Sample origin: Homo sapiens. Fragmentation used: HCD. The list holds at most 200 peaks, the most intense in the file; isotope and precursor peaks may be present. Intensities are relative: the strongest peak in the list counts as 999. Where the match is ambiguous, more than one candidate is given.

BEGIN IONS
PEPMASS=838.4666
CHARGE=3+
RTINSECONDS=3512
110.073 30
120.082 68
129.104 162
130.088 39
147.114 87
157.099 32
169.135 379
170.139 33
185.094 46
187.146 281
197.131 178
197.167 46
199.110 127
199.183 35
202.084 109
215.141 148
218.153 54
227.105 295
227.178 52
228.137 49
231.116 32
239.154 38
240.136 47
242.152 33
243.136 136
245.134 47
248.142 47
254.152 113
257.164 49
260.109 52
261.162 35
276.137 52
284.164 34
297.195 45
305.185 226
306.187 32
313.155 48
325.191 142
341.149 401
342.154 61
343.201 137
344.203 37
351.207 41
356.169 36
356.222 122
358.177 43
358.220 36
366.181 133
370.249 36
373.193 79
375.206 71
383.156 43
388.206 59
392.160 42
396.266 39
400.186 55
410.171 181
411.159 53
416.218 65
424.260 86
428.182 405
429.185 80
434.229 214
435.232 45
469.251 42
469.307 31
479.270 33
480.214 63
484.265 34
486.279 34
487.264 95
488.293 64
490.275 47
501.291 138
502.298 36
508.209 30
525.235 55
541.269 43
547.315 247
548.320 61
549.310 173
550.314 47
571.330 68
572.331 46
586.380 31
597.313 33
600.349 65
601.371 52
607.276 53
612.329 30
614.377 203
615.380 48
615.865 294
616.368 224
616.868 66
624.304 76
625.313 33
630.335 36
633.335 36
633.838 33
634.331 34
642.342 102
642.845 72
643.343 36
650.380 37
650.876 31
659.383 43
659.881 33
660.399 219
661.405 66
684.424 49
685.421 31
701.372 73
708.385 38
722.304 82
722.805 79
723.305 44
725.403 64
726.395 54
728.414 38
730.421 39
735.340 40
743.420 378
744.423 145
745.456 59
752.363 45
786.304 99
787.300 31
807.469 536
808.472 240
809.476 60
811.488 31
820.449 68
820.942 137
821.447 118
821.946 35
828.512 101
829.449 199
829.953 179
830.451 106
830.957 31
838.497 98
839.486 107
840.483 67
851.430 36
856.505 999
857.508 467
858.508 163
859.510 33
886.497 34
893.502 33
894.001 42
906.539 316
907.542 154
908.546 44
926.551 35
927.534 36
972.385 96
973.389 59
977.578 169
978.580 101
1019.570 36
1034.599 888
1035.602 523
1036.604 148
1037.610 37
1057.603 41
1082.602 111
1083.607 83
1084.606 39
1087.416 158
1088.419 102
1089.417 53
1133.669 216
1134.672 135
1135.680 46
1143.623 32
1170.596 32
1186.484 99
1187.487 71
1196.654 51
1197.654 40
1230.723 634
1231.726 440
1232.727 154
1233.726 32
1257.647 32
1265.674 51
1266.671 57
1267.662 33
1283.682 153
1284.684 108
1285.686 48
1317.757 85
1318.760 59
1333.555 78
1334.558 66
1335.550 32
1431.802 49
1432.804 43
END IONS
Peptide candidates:
- KQMLLEIPENSPVGAVFLLESAK, probability 0.99
Monoisotopic mass: 2512.3611 Da; Backbone bonds with an ion: 20 of 22; Residues whose order the peaks leave open: K1-Q2, P8-E9
Peaks accounted for: imm F (120.082), y1-H2O (129.104), y1-NH3 (130.088), y1 (147.114), internal VG (157.099), internal PV-CO (169.135), internal PV-CO iso1 (170.139), internal SP (185.094), internal PV (197.131), internal PE-CO (199.110), internal LL-CO (199.183), internal NS (202.084), internal LE-CO (215.141), y2 (218.153), internal PE (227.105), internal LL (227.178), internal VGA (228.137), b2-H2O (239.154), b2-NH3 (240.136), internal LE (243.136), internal ML (245.134), internal PVG (254.152), b2 (257.164), internal QM (260.109), internal FL (261.162), internal SPV (284.164), y3 (305.185), y3 iso1 (306.187), internal PVGA (325.191), internal PEN (341.149), internal PEN iso1 (342.154), internal LLE (356.222), internal MLL (358.220), internal QML (373.193), internal GAVF (375.206), b3 (388.206), y4-H2O (416.218), internal PVGAV (424.260), internal PENS (428.182), internal PENS iso1 (429.185), y4 (434.229), y4 iso1 (435.232), internal LLEI (469.307), b4-NH3 (484.265), internal QMLL (486.279), internal MLLE (487.264), b4 (501.291), b4 iso1 (502.298), internal PENSP (525.235), y5 (547.315), y5 iso1 (548.320), internal PVGAVF (571.330), internal PVGAVF iso1 (572.331), a5 (586.380), b5 (614.377), b5 iso1 (615.380), y12++ (615.865), y12++ iso1 (616.368), y12++ iso2 (616.868), internal PENSPV (624.304), b11-H2O++ (633.335), b11-H2O++ iso1 (633.838), b11++ (642.342), b11++ iso1 (642.845), b11++ iso2 (643.343), y13-H2O++ (650.380), y13-H2O++ iso1 (650.876), y13++ (659.383), y13++ iso1 (659.881), y6 (660.399), y6 iso1 (661.405), b6-H2O (725.403), b6-NH3 (726.395), b6 (743.420), b6 iso1 (744.423), y7 (807.469), y7 iso1 (808.472), y7 iso2 (809.476), y16-H2O++ (820.449), y16-NH3++ (820.942), y16-NH3++ iso1 (821.447), y16-NH3++ iso2 (821.946), a7 (828.512), y16++ (829.449), y16++ iso1 (829.953), y16++ iso2 (830.451), y16++ iso3 (830.957), b7 (856.505), b7 iso1 (857.508), b7 iso2 (858.508), b7 iso3 (859.510), y8 (906.539), y8 iso1 (907.542), y8 iso2 (908.546), y9 (977.578), y9 iso1 (978.580), y10 (1034.599), y10 iso1 (1035.602), y10 iso2 (1036.604), y10 iso3 (1037.610), b9 (1082.602), b9 iso1 (1083.607), b9 iso2 (1084.606), y11 (1133.669), y11 iso1 (1134.672), y11 iso2 (1135.680), b10 (1196.654), b10 iso1 (1197.654), y12 (1230.723), y12 iso1 (1231.726), y12 iso2 (1232.727), y12 iso3 (1233.726), b11-H2O (1265.674), b11-H2O iso1 (1266.671), b11 (1283.682), b11 iso1 (1284.684), b11 iso2 (1285.686), y13 (1317.757), y13 iso1 (1318.760), y14 (1431.802), y14 iso1 (1432.804)